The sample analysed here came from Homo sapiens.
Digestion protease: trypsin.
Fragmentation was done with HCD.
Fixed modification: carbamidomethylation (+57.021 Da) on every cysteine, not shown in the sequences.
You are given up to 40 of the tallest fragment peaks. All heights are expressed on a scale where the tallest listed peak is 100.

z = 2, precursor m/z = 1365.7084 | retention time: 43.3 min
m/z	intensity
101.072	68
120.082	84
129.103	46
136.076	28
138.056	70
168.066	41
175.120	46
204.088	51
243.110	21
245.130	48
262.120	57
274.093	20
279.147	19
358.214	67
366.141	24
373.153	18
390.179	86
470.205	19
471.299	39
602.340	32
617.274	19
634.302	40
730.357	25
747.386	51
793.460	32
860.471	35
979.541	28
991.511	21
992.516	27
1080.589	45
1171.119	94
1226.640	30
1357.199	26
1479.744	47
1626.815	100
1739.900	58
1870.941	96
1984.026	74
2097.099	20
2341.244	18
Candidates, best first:
  FNQPFIIMIFDHFTWSSLFLAR: 0.99
PTMs: none | Molecular formula: C134H188N30O30S | Calculated mass: 2729.3828 Da | Precursor mass error: +7.1 ppm | Intensity explained: 83% | Stretches of unproven order: F1-N2, P4-F5, D11-F13, S16-A21
Annotated peaks:
101.072 immonium Q
120.082 immonium F
175.120 y1
243.110 int. NQ
245.130 int. PF
262.120 b2
358.214 int. PFI
373.153 b3-17
390.179 b3
470.205 b4-17
471.299 int. PFII
602.340 int. PFIIM
617.274 b5-17
634.302 b5
730.357 b6-17
747.386 b6
793.460 y7
860.471 b7
979.541 y8
991.511 b8
992.516 y16^2
1080.589 y9
1171.119 y19^2
1226.640 y20-17^2
1357.199 prec-17^2
1479.744 y12
1626.815 y13
1739.900 y14
1870.941 y15
1984.026 y16
2097.099 y17
2341.244 y19